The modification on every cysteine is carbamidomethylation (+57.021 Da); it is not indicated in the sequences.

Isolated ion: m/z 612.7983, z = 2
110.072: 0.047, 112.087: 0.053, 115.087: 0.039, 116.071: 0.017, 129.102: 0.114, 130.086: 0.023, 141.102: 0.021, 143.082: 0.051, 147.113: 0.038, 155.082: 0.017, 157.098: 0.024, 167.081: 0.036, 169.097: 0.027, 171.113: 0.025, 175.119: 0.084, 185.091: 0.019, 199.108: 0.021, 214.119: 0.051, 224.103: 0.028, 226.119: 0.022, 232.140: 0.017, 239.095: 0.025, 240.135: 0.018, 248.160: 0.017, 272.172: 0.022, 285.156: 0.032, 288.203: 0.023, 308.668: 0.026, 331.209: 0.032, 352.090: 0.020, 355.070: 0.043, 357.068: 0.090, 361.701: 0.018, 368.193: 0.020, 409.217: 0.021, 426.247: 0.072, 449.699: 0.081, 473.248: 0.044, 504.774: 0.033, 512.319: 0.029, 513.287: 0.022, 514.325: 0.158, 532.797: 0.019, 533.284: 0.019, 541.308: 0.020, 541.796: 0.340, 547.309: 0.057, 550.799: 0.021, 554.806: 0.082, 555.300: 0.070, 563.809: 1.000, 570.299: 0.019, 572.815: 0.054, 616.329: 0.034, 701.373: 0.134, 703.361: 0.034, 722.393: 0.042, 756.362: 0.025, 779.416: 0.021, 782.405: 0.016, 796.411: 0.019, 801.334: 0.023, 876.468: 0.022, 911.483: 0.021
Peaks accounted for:
y1+ +R 175.119
y2+ +G 232.140
y3+ +V 331.209
b2+ +TP 199.108
b4+ +AR 426.247
y7-H3PO4+ 701.373
y10-H3PO4++ 513.287
b4-NH3+ 409.217
b8-H3PO4+ 796.411
a2+ 171.113
prec-H3PO4++ 563.809
imm. R-NH3 112.087
Rank 1: TPARPFGS(+79.97)VGR (0.99)
Mods: phosphorylation on S8 | Chemical formula: C50H82N17O17P | Mass error: +0.7 ppm | Share of listed intensity explained: 40% | Protein: Centrosomal protein of 170 kDa protein B (CEP170B, Q9Y4F5) | Observed mass: 1223.582 Da

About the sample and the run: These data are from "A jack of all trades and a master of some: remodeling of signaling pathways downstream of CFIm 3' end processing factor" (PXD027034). This sample is of Homo sapiens origin. Sample conditions: material: cultured cells (cell line). Instrument for these spectra: Q Exactive HF.